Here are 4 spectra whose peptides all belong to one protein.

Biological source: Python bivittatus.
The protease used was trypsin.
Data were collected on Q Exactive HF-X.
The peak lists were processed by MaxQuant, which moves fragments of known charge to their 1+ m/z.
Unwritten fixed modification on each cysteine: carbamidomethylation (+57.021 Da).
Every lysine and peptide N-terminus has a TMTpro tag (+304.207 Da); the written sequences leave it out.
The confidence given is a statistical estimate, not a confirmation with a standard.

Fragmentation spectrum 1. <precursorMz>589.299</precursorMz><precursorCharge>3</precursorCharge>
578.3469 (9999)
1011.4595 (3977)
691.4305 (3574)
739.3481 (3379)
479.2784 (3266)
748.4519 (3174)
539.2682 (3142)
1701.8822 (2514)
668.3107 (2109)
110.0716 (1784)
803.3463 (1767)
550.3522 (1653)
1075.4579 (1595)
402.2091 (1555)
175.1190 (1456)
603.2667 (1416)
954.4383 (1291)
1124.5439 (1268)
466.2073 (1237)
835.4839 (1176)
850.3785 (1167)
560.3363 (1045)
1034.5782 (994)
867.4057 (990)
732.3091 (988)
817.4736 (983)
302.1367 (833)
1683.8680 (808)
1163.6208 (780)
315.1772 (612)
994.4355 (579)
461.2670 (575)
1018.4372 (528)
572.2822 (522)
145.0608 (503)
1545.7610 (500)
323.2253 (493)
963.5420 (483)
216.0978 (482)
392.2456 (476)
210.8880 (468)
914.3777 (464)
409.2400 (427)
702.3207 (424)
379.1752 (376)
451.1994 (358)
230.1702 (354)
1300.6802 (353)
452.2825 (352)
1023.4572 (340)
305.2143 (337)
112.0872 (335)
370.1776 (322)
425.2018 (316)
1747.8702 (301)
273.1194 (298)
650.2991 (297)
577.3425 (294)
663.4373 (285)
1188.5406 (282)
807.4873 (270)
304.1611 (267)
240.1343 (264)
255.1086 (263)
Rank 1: SSVIGSQAEHSGM[+15.9949]R
Est. probability: 0.99
What each peak is:
578.3469 (9999) = b3
1011.4595 (3977) = y10-CH4SO
691.4305 (3574) = b4
739.3481 (3379) = y7-CH4SO
479.2784 (3266) = b2
748.4519 (3174) = b5
539.2682 (3142) = y5-CH4SO
1701.8822 (2514) = ?
668.3107 (2109) = y6-CH4SO
110.0716 (1784) = H immonium
803.3463 (1767) = y7
550.3522 (1653) = a3
1075.4579 (1595) = y10
402.2091 (1555) = y4-CH4SO
175.1190 (1456) = y1
603.2667 (1416) = y5
954.4383 (1291) = y9-CH4SO
1124.5439 (1268) = y11-CH4SO
466.2073 (1237) = y4
835.4839 (1176) = b6
850.3785 (1167) = ?
560.3363 (1045) = b3-H2O
1034.5782 (994) = b8
867.4057 (990) = y8-CH4SO
732.3091 (988) = y6
817.4736 (983) = b6-H2O
302.1367 (833) = y5^2+
1683.8680 (808) = ?
1163.6208 (780) = b9
315.1772 (612) = y3-CH4SO
994.4355 (579) = ?
461.2670 (575) = b2-H2O
1018.4372 (528) = y9
572.2822 (522) = ?
145.0608 (503) = int GS
1545.7610 (500) = ?
323.2253 (493) = ?
963.5420 (483) = b7
216.0978 (482) = int SQ
392.2456 (476) = b1
210.8880 (468) = ?
914.3777 (464) = y8-NH3
409.2400 (427) = ?
702.3207 (424) = ?
379.1752 (376) = y3
451.1994 (358) = ?
230.1702 (354) = ?
1300.6802 (353) = b10
452.2825 (352) = ?
1023.4572 (340) = ?
305.2143 (337) = whole tag
112.0872 (335) = R-NH3 immonium
370.1776 (322) = ?
425.2018 (316) = ?
1747.8702 (301) = ?
273.1194 (298) = int GSQ
650.2991 (297) = ?
577.3425 (294) = ?
663.4373 (285) = a4
1188.5406 (282) = y11
807.4873 (270) = a6
304.1611 (267) = ?
240.1343 (264) = ?
255.1086 (263) = int GSQ-H2O

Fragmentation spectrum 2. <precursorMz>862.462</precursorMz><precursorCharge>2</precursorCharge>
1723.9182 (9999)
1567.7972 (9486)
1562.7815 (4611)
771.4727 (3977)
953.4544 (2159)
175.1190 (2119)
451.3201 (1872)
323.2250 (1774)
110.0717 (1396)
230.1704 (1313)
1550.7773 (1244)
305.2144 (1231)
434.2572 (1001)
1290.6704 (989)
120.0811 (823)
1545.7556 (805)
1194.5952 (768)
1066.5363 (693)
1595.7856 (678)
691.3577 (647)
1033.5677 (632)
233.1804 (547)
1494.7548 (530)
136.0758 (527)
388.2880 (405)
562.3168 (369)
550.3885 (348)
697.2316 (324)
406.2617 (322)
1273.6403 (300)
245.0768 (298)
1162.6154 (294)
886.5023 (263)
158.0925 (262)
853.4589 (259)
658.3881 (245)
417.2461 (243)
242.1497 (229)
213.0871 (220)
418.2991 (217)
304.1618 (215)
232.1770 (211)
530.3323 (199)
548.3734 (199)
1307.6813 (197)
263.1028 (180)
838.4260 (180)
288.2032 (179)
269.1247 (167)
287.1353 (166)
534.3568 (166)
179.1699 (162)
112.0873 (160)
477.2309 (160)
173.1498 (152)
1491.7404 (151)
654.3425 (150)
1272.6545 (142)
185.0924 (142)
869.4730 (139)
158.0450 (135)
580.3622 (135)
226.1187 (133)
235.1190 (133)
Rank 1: EQEFDLQLLER
Est. probability: 0.99
What each peak is:
1723.9182 (9999) = p
1567.7972 (9486) = ?
1562.7815 (4611) = ?
771.4727 (3977) = y6
953.4544 (2159) = b5
175.1190 (2119) = y1
451.3201 (1872) = ?
323.2250 (1774) = ?
110.0717 (1396) = ?
230.1704 (1313) = ?
1550.7773 (1244) = ?
305.2144 (1231) = whole tag
434.2572 (1001) = b1
1290.6704 (989) = y10
120.0811 (823) = F immonium
1545.7556 (805) = ?
1194.5952 (768) = b7
1066.5363 (693) = b6
1595.7856 (678) = ?
691.3577 (647) = b3
1033.5677 (632) = y8
233.1804 (547) = ?
1494.7548 (530) = ?
136.0758 (527) = ?
388.2880 (405) = ?
562.3168 (369) = b2
550.3885 (348) = ?
697.2316 (324) = ?
406.2617 (322) = a1
1273.6403 (300) = y10-NH3
245.0768 (298) = ?
1162.6154 (294) = y9
886.5023 (263) = y7
158.0925 (262) = y1-NH3
853.4589 (259) = p-H2O^2+
658.3881 (245) = y5
417.2461 (243) = y3
242.1497 (229) = ?
213.0871 (220) = ?
418.2991 (217) = ?
304.1618 (215) = y2
232.1770 (211) = ?
530.3323 (199) = y4
548.3734 (199) = ?
1307.6813 (197) = b8
263.1028 (180) = ?
838.4260 (180) = b4
288.2032 (179) = ?
269.1247 (167) = ?
287.1353 (166) = y2-NH3
534.3568 (166) = ?
179.1699 (162) = ?
112.0873 (160) = R-NH3 immonium
477.2309 (160) = ?
173.1498 (152) = ?
1491.7404 (151) = ?
654.3425 (150) = ?
1272.6545 (142) = y10-H2O
185.0924 (142) = ?
869.4730 (139) = y7-NH3
158.0450 (135) = ?
580.3622 (135) = ?
226.1187 (133) = ?
235.1190 (133) = ?

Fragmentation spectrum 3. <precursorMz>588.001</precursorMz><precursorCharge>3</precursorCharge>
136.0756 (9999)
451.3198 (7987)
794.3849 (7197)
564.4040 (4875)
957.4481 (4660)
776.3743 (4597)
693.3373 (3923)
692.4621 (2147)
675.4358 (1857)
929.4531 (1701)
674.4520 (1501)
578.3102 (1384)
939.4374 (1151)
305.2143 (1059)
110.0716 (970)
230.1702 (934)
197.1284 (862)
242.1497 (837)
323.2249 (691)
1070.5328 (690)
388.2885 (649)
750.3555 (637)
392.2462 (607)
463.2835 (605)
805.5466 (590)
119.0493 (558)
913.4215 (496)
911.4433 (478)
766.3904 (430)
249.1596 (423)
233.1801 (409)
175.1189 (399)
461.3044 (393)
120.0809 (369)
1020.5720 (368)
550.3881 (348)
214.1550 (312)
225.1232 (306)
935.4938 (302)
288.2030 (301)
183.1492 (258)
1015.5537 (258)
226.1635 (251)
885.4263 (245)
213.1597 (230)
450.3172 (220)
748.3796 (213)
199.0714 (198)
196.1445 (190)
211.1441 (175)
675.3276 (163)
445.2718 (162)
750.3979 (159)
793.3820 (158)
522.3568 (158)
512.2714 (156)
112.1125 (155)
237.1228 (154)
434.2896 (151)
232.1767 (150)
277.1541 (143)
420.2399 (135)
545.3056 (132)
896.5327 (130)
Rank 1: SADDTYIQLK
Est. probability: 0.99
What each peak is:
136.0756 (9999) = Y immonium
451.3198 (7987) = y1
794.3849 (7197) = b5
564.4040 (4875) = y2
957.4481 (4660) = b6
776.3743 (4597) = b5-H2O
693.3373 (3923) = b4
692.4621 (2147) = y3
675.4358 (1857) = y3-NH3
929.4531 (1701) = a6
674.4520 (1501) = y3-H2O
578.3102 (1384) = b3
939.4374 (1151) = b6-H2O
305.2143 (1059) = whole tag
110.0716 (970) = ?
230.1702 (934) = ?
197.1284 (862) = ?
242.1497 (837) = int IQ
323.2249 (691) = ?
1070.5328 (690) = b7
388.2885 (649) = ?
750.3555 (637) = ?
392.2462 (607) = b1
463.2835 (605) = b2
805.5466 (590) = y4
119.0493 (558) = ?
913.4215 (496) = ?
911.4433 (478) = ?
766.3904 (430) = a5
249.1596 (423) = int YI-CO
233.1801 (409) = ?
175.1189 (399) = ?
461.3044 (393) = ?
120.0809 (369) = ?
1020.5720 (368) = ?
550.3881 (348) = ?
214.1550 (312) = int IQ-CO
225.1232 (306) = ?
935.4938 (302) = ?
288.2030 (301) = ?
183.1492 (258) = ?
1015.5537 (258) = ?
226.1635 (251) = y1^2+
885.4263 (245) = ?
213.1597 (230) = ?
450.3172 (220) = ?
748.3796 (213) = ?
199.0714 (198) = ?
196.1445 (190) = ?
211.1441 (175) = ?
675.3276 (163) = b4-H2O
445.2718 (162) = b2-H2O
750.3979 (159) = ?
793.3820 (158) = ?
522.3568 (158) = ?
512.2714 (156) = ?
112.1125 (155) = ?
237.1228 (154) = ?
434.2896 (151) = y1-NH3
232.1767 (150) = ?
277.1541 (143) = int YI
420.2399 (135) = ?
545.3056 (132) = ?
896.5327 (130) = ?

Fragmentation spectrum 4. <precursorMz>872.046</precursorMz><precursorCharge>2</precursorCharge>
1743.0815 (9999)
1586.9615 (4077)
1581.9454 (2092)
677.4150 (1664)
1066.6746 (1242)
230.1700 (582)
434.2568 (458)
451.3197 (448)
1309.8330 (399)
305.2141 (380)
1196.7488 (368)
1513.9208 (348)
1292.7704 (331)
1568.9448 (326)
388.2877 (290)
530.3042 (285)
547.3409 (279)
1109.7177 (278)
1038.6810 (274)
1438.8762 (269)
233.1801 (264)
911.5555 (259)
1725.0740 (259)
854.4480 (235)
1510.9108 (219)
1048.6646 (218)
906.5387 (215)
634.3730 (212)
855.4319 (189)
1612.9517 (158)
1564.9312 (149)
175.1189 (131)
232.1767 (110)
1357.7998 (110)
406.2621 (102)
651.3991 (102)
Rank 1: ELSKPEK
Est. probability: 0.99
What each peak is:
1743.0815 (9999) = p
1586.9615 (4077) = ?
1581.9454 (2092) = ?
677.4150 (1664) = y3
1066.6746 (1242) = b4
230.1700 (582) = ?
434.2568 (458) = b1
451.3197 (448) = y1
1309.8330 (399) = y6
305.2141 (380) = whole tag
1196.7488 (368) = y5
1513.9208 (348) = ?
1292.7704 (331) = b6
1568.9448 (326) = ?
388.2877 (290) = ?
530.3042 (285) = ?
547.3409 (279) = b2
1109.7177 (278) = y4
1038.6810 (274) = a4
1438.8762 (269) = ?
233.1801 (264) = ?
911.5555 (259) = ?
1725.0740 (259) = ?
854.4480 (235) = ?
1510.9108 (219) = ?
1048.6646 (218) = b4-H2O
906.5387 (215) = ?
634.3730 (212) = b3
855.4319 (189) = ?
1612.9517 (158) = ?
1564.9312 (149) = ?
175.1189 (131) = ?
232.1767 (110) = ?
1357.7998 (110) = ?
406.2621 (102) = a1
651.3991 (102) = ?

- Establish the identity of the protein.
  Pleckstrin homology domain-containing family A member 7 isoform X1 (PLEKHA7, A0A9F5N3U3).

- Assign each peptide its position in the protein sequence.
  SSVIGSQAEHSGMR (9-22), SADDTYIQLK (413-422), EQEFDLQLLER (882-892), ELSKPEK (929-935).

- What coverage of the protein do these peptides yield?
  The coverage comes to 42 of 1050 residues, or 4%.